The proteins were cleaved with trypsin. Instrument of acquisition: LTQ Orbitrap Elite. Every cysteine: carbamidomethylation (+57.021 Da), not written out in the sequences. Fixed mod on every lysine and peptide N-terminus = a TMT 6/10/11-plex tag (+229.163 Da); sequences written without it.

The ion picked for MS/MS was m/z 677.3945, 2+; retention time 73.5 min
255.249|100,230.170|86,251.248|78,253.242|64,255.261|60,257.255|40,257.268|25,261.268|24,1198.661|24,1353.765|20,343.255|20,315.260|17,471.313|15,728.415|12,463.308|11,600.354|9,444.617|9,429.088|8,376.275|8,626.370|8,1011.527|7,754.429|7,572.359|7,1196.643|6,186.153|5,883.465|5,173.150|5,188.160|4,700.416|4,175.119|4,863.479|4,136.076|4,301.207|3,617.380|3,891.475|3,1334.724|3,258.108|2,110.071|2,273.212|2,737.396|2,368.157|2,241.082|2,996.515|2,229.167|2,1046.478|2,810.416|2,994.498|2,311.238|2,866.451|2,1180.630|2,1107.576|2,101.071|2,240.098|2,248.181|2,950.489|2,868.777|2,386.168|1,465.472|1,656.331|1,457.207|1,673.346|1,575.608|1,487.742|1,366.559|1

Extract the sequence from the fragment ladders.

The precursor at m/z 677.3945 with charge 2+ has a neutral mass of 1352.774 Da.

y series | from C-terminus | start H2O + H+ (19.018):
y1 376.275: +357.257 = K(+229.16)
y2 463.308: +87.033 = S
y3 626.370: +163.062 = Y
y4 754.429: +128.059 = Q
y5 883.465: +129.036 = E
y6 1011.527: +128.062 = Q
From the last y ion up to MH+: 342.25 = L/I with the terminal +229.16

Beginning at a proton (1.007), read the b ions from the N-terminus:
b1 343.255: +342.248 = L/I with the terminal +229.16
b2 471.313: +128.058 = Q
b3 600.354: +129.041 = E
b4 728.415: +128.061 = Q
b5 891.475: +163.060 = Y
Gap between the last b ion and the whole peptide (MH+, less water): 444.30 = a gap consistent with K(+229.16) + S

Peptide match IQEQYSK; calc. mass 1352.771 Da. Caveat: nothing in these steps tells L from I.

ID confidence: 0.99
Ions assigned: {"cleaved tag": 230.170, "b1": 343.255, "a1": 315.260, "b2": 471.313, "b4": 728.415, "y2": 463.308, "b3": 600.354, "y1": 376.275, "y3": 626.370, "y6": 1011.527, "y4": 754.429, "a3": 572.359, "y5": 883.465, "a4": 700.416, "a5": 863.479, "Y immonium": 136.076, "b5": 891.475, "y4-NH3": 737.396, "y6-NH3": 994.498, "y5-NH3": 866.451, "Q immonium": 101.071}